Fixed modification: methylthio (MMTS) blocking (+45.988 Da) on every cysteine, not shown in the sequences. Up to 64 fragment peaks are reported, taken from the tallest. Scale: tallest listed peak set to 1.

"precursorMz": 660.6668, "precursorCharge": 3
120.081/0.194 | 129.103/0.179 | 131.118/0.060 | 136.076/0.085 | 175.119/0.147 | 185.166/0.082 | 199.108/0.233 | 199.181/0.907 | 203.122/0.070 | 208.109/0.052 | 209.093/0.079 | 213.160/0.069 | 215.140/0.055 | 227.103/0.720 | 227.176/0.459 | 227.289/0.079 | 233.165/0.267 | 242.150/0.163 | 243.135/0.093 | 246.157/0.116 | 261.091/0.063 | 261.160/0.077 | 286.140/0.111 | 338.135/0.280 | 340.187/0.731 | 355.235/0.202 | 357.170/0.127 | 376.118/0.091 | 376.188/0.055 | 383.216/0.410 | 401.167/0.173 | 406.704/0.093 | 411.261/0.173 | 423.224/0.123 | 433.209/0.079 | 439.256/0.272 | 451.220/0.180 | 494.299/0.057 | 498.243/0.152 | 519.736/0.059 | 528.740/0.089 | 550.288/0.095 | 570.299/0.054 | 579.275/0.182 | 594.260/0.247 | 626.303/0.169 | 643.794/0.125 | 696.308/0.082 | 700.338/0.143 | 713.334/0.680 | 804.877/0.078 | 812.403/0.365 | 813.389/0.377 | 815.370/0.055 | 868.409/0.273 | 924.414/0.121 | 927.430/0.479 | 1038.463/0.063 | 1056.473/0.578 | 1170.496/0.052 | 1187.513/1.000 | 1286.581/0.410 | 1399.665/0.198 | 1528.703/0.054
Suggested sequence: LLQPELVMEDVSQDHAR (confident, 99%)
Modifications: none
Chemical formula: C84H138N24O29S
Monoisotopic mass: 1978.9782 Da
Mass error: +0.2 ppm
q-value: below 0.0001
Specificity: one end was not made by the enzyme
Interpreted peaks: 175.119: y1+; 185.166: int(LV-CO); 199.108: int(PE-CO); 199.181: a2+; 209.093: int(PE-H2O); 213.160: int(LV); 215.140: int(EL-CO); 227.103: int(PE); 227.176: b2+; 242.150: int(LQ); 243.135: int(EL); 246.157: y2+; 261.091: int(ME); 340.187: int(PEL); 355.235: b3+; 357.170: y6++; 376.118: int(MED); 383.216: y3+; 406.704: y7++; 439.256: int(PELV); 498.243: y4+; 519.736: y9-H2O++; 528.740: y9++; 570.299: int(PELVM); 594.260: y10++; 626.303: y5+; 643.794: y11++; 696.308: y6-NH3+; 700.338: y12++; 713.334: y6+; 804.877: y14-NH3++; 812.403: y7+; 813.389: y14++; 868.409: y15-H2O++; 927.430: y8+; 1038.463: y9-H2O+; 1056.473: y9+; 1170.496: y10-NH3+; 1187.513: y10+; 1286.581: y11+; 1399.665: y12+; 1528.703: y13+

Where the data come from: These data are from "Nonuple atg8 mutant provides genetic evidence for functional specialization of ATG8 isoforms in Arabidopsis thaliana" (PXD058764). Taxonomy: Arabidopsis thaliana. Conditions of this sample: strain: Col-0; material: seedlings, 7-day-old; extract: streptavidin pull-down of biotinylated proteins, on-bead trypsin digest. Proteolysis: trypsin. Note that the data were acquired on Orbitrap Exploris 480 with HCD fragmentation.